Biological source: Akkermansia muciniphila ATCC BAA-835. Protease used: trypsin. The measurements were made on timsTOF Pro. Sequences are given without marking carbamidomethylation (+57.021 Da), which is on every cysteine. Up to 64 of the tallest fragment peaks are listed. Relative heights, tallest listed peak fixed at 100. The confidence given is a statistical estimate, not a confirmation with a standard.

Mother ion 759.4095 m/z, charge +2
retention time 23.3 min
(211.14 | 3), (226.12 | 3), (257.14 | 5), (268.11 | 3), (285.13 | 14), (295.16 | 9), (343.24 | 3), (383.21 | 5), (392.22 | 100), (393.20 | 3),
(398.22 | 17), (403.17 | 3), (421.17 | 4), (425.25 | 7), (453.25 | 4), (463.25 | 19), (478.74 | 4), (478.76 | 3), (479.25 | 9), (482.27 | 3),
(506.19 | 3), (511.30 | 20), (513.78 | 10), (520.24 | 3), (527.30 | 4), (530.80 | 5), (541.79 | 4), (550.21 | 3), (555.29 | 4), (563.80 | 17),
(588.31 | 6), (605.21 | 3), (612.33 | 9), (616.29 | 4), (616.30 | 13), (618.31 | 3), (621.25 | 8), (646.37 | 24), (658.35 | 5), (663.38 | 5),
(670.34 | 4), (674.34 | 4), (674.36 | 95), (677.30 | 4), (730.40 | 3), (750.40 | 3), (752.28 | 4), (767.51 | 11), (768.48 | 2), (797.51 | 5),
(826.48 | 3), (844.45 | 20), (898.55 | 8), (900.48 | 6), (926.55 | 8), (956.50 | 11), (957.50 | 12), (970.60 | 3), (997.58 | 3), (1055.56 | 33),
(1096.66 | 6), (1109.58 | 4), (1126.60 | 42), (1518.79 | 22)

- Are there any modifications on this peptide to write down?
  No, nothing to report.

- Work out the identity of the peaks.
  211.14: internal PL | 226.12: internal PQ | 285.13: b2 | 295.16: y2 | 392.22: y3 | 398.22: b3 | 453.25: internal PQGVA | 463.25: y4 | 478.76: b8^2 | 511.30: b4 | 527.30: internal HLLY | 555.29: b10-NH3^2 | 563.80: b10^2 | 612.33: b11^2 | 646.37: a5 | 674.36: b5 | 750.40: prec-H2O^2 | 844.45: y8 | 956.50: b8 | 957.50: b8 isotope | 1055.56: b9 | 1109.58: b10-NH3 | 1126.60: b10

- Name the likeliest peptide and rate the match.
  FHLLYPQGVAPLY
Chance of being right: 99%
Probably mixed in: DYAAVAELDIIPVK, 2+, precursor 758.91. Ions: 421.17: b4 | 520.24: b5 | 797.51: y7 | 926.55: y8 | 1096.66: y10